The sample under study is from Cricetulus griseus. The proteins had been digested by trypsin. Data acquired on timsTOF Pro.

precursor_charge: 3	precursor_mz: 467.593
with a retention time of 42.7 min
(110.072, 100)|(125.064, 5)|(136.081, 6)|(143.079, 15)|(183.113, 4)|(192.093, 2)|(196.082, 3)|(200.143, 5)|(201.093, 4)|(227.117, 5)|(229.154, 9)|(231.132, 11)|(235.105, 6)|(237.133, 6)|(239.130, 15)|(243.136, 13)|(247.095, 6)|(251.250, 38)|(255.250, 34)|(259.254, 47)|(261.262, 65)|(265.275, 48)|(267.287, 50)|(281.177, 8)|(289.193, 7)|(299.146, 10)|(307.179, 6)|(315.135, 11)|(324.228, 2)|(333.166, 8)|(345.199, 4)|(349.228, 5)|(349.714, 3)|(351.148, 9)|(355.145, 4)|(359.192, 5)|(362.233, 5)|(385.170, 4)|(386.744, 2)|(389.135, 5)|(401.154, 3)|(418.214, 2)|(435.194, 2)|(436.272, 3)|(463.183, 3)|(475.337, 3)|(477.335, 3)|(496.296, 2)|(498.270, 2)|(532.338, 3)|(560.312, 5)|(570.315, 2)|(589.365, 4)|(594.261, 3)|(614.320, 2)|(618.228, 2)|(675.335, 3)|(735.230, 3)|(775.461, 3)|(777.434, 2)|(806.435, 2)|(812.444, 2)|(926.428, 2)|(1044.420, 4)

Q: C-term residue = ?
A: Arginine, i.e. R.

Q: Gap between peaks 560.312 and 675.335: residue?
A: Peak-to-peak difference 115.023; matches aspartate (D), residue mass 115.027.

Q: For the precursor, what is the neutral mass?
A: 1399.757 Da, found by subtracting 1.00728 from the m/z and multiplying the difference by 3.

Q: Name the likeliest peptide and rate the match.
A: [TMTpro]-GIGGHDNISAR
Conf.: probable, 95%

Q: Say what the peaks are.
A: {"110.072": "imm H", "560.312": "y_5", "362.233": "b_1", "589.365": "b_4", "532.338": "b_3", "675.335": "y_6", "926.428": "y_9"}

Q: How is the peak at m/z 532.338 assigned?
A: Ion b_3 is the peak at m/z 532.338: the first 3 residues (GIG), charge 1+.

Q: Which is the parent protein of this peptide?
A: Regulator of MON1-CCZ1 complex (Rmc1, A0A3L7I2J4), residues 584 to 594; the same sequence is also encoded elsewhere (other genes: 1).